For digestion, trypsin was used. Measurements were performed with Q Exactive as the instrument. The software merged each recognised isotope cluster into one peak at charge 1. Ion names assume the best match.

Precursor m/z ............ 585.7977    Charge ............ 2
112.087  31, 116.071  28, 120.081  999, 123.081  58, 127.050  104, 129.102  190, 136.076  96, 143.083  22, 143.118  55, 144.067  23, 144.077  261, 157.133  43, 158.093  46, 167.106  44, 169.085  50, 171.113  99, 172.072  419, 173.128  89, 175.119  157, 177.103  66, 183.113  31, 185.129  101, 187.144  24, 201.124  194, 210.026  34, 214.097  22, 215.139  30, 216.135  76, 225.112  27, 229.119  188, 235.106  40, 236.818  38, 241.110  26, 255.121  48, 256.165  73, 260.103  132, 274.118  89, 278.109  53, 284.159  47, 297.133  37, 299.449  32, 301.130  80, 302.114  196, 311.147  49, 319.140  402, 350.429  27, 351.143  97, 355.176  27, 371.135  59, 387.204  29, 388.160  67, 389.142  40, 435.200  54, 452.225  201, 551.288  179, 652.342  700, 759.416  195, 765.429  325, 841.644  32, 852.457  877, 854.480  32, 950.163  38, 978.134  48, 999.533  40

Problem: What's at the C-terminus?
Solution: R (arginine).

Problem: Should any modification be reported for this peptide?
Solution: No, none.

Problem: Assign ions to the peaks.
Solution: 175.119 = y1 +R; 452.225 = y3 +YN; 551.288 = y4 +V; 652.342 = y5 +T; 765.429 = y6 +L; 852.457 = y7 +S; 999.533 = y8 +F; 172.072 = b2 +NG; 319.140 = b3 +F; 158.093 = y1-NH3; 435.200 = y3-NH3; 301.130 = b3-H2O; 302.114 = b3-NH3; 388.160 = b4-H2O; 389.142 = b4-NH3; 144.077 = a2; 173.128 = SL-CO internal; 183.113 = SL-H2O internal; 187.144 = LT-CO internal; 201.124 = SL internal; 215.139 = LT internal; 235.106 = FS internal; 112.087 = R-NH3 immonium; 120.081 = F immonium; 136.076 = Y immonium

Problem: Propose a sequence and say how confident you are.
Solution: NGFSLTVYNR (prob. 99%)

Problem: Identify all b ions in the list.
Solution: b2 and b3.

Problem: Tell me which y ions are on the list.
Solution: y1, y3, y4, y5, y6, y7 and y8.